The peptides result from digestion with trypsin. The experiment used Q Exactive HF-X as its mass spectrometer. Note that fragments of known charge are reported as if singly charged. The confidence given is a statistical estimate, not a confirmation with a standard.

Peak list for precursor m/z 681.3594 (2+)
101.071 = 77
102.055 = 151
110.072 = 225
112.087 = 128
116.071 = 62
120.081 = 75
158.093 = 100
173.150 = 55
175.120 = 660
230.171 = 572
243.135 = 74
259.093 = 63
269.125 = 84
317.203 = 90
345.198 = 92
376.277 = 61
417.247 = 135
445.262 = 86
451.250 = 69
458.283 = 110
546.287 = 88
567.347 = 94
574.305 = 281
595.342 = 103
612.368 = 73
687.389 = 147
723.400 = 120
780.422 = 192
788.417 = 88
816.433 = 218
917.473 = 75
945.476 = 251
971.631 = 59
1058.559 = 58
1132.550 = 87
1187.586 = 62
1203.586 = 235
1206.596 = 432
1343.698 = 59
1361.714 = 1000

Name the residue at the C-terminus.
Arginine, i.e. R.

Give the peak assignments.
Imm-Q	101.071
Imm-E	102.055
Imm-R-NH3	112.087
y1-NH3	158.093
y1	175.120
cleaved tag	230.171
b1	317.203
y3	417.247
b2	445.262
y4	546.287
b3	574.305
b4	687.389
y6	788.417
b5	816.433
b6	945.476
b7	1058.559
precursor	1361.714

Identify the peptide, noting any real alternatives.
(+229.16)-SQEIEELER
Chance of being right: 0.99

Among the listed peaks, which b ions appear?
b1, b2, b3, b4, b5, b6 and b7.

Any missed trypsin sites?
No, none.

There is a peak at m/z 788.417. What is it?
The annotation at m/z 788.417 is y6, which stands for the last 6 residues (IEELER), charge 1+.

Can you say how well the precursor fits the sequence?
The error is +0.4 ppm, given a calculated m/z of 681.3591.